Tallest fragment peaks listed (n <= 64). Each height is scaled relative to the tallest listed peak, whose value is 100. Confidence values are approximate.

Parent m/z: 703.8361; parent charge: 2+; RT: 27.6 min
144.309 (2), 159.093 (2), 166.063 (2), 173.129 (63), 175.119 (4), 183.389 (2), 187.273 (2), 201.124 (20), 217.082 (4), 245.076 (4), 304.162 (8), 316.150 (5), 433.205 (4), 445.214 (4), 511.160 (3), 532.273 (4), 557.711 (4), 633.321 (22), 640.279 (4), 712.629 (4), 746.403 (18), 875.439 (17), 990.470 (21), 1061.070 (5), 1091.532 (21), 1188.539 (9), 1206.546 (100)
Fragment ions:
175.119  y1 +R
304.162  y2 +E
433.205  y3 +E
532.273  y4 +V
633.321  y5 +T
746.403  y6 +L
875.439  y7 +E
990.470  y8 +D
1091.532  y9 +T
1206.546  y10 +D
201.124  b2 +TV
316.150  b3 +D
1188.539  y10-H2O
173.129  a2
217.082  DT internal
245.076  DE internal
Interpretation: TVDTDELTVEER
Match probability: 0.99
Formula: C57H95N15O26
Calculated mass: 1405.6573 Da
Mass error: +0.3 ppm
Share of listed intensity explained: 90%
Bonds covered: 10 of 11
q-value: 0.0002
Protein match: 14-3-3-like protein GF14 nu (GRF7, Q96300)
Location: 34-45

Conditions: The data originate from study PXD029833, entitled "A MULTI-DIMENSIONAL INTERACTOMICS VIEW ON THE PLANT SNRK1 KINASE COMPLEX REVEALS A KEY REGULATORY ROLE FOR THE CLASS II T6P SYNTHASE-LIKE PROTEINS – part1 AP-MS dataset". Derived from Arabidopsis thaliana. Proteins were digested with trypsin.